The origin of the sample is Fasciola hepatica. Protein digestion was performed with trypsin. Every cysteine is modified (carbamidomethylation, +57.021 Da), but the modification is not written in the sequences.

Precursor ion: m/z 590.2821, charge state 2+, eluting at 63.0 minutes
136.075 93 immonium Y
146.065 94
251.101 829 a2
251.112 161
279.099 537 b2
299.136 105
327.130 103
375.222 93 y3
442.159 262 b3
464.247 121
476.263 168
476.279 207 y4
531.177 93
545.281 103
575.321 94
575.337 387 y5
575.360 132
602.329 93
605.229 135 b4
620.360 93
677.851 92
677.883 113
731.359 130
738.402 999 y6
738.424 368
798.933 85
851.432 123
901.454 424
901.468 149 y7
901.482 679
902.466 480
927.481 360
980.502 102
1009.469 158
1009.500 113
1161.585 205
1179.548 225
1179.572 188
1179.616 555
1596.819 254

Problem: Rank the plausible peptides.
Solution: DYYYVTEVK, 99%